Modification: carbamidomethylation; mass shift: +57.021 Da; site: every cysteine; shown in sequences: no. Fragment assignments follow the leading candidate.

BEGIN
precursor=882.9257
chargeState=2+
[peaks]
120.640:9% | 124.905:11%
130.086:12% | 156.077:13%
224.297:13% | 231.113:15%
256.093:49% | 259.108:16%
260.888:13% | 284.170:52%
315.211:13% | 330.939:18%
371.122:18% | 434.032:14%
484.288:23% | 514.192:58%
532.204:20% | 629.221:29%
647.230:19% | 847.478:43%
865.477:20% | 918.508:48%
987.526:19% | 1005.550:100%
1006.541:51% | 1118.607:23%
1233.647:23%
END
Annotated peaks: 284.17 is y(2)+; 484.29 is y(4)+; 847.48 is y(7)+; 918.51 is y(8)+; 1005.55 is y(9)+; 1118.61 is y(10)+; 1233.65 is y(11)+; 259.11 is b(2)+; 532.20 is b(5)+; 647.23 is b(6)+; 130.09 is y(1)-NH3+; 987.53 is y(9)-H2O+; 514.19 is b(5)-H2O+; 629.22 is b(6)-H2O+; 231.11 is a(2)+
Proposed sequence: [-17.0265]-QFDGTDLSASYLSLHK
Confidence in the match: fairly confident
Competing matches: [-17.0265]-QFDGTDLSASYISLHK, doubtful
PTMs: cyclisation to pyroglutamate on the N-terminus
Elemental formula: C79H117N19O27
Calculated monoisotopic mass: 1763.8366 Da
Error: +0.1 ppm
Matched intensity: 67%
Residues the ladder does not order: Q1-F2, D3-T5, S10-L12, S13-L14, H15-K16

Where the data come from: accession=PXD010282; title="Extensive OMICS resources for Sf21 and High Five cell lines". Species listed for the study: Spodoptera frugiperda and Trichoplusia ni. The protease here was trypsin. Note that fragments of known charge are reported as if singly charged.